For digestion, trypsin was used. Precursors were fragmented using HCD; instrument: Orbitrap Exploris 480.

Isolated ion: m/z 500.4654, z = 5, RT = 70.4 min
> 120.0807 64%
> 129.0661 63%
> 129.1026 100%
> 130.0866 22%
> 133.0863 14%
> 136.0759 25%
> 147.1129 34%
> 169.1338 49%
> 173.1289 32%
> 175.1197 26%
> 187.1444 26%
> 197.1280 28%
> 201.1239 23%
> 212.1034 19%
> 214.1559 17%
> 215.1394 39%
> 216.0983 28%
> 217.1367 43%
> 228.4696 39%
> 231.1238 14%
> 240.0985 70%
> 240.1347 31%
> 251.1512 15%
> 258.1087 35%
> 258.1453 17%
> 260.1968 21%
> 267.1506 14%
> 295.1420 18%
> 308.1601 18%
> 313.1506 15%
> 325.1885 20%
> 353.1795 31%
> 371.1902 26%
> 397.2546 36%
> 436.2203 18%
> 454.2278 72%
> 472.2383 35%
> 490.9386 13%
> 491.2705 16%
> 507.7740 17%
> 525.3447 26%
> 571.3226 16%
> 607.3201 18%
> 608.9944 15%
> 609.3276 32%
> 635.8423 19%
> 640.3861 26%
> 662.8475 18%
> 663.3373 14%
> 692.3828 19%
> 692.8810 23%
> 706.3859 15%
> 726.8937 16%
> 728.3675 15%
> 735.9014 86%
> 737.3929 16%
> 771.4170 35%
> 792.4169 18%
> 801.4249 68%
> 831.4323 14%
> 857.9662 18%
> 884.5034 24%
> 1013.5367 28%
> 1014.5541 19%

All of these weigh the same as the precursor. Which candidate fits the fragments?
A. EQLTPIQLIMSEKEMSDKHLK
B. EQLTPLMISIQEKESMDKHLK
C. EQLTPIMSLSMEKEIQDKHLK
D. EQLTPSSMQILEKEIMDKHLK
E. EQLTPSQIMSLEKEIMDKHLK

E, EQLTPSQIMSLEKEIMDKHLK.

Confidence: almost certain
Fragment assignments: 129.1026 y1-H2O; 735.9014 y12^2; 454.2278 b4-H2O; 240.0985 b2-H2O; 801.4249 y13^2; 215.1394 int LT; 397.2546 y3; 472.2383 b4; 771.4170 y6; 258.1087 b2; 147.1129 y1; 173.1289 int SL-CO; 240.1347 int EK-H2O; 353.1795 b3-H2O; 216.0983 int SQ; 197.1280 int LT-H2O; 1013.5367 y8; 525.3447 y4; 640.3861 y5; 371.1902 b3; 187.1444 int LT-CO; 884.5034 y7; 201.1239 int SL; 692.8810 y11^2+i; 130.0866 y1-NH3; 260.1968 y2; 692.3828 y11^2; 635.8423 y10^2; 792.4169 y13-H2O^2; 295.1420 int PSQ-H2O; 857.9662 y14^2; 258.1453 int EK; 571.3226 y9^2; 726.8937 y12-H2O^2; 491.2705 y12^3+i; 251.1512 int HL; 313.1506 int PSQ; 490.9386 y12^3